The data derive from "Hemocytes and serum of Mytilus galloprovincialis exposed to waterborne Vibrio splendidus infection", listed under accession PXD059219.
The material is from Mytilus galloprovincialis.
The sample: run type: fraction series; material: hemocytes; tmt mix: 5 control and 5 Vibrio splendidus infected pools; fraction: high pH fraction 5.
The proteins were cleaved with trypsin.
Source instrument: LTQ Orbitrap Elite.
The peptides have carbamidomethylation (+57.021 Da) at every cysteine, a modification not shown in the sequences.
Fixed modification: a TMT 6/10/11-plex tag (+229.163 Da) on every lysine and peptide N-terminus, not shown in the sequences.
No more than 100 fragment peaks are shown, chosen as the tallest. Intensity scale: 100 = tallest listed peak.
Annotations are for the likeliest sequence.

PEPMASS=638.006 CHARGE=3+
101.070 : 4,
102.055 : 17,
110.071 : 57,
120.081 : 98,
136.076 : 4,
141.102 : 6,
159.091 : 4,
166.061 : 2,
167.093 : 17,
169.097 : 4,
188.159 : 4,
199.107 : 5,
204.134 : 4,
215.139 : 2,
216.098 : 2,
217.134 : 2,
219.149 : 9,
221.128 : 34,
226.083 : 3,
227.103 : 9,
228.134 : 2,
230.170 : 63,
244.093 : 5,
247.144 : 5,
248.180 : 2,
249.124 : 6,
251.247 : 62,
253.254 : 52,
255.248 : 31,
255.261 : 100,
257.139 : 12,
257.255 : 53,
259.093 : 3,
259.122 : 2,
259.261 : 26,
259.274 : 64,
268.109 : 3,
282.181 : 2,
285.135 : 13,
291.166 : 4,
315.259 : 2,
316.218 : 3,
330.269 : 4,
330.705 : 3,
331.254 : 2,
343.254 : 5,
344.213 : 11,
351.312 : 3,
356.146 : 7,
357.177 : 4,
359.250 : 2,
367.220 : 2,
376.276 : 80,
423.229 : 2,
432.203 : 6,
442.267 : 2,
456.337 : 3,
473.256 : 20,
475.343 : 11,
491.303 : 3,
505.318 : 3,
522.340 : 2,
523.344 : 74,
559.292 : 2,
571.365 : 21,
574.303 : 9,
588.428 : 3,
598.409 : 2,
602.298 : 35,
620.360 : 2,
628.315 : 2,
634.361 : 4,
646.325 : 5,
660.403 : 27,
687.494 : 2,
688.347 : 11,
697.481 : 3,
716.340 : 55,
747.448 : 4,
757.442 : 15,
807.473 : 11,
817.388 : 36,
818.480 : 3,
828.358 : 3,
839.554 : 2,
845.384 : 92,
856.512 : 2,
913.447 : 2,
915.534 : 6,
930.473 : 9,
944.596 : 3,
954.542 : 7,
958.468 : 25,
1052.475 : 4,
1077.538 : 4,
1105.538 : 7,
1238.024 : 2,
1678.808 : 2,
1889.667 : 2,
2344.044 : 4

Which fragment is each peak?
immonium E at 102.06; immonium H at 110.07; immonium F at 120.08; EN-CO internal at 216.10; EN-H2O internal at 226.08; whole tag at 230.17; EN internal at 244.09; FH-CO internal at 257.14; EE internal at 259.09; FH internal at 285.14; a1 at 316.22; y3(2+) at 330.71; b1 at 344.21; NEI internal at 357.18; y1-NH3 at 359.25; y1 at 376.28; FFH internal at 432.20; b2 at 473.26; y2 at 523.34; a3 at 574.30; b3 at 602.30; y3 at 660.40; a4 at 688.35; b4 at 716.34; y4 at 807.47; a5 at 817.39; b5-NH3 at 828.36; b5 at 845.38; a6 at 930.47; y5 at 954.54; b6 at 958.47; a7 at 1077.54; b7 at 1105.54

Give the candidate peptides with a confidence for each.
#1 NEENEIFFHFK 99%

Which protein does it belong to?
Transglutaminase 1 (MGAL_10B021275, A0A8B6FEN0), residues 123 to 133.

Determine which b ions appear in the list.
b1, b2, b3, b4, b5, b6 and b7.

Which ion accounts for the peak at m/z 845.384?
m/z 845.384 corresponds to b5, i.e. the first 5 residues (NEENE), charge 1+.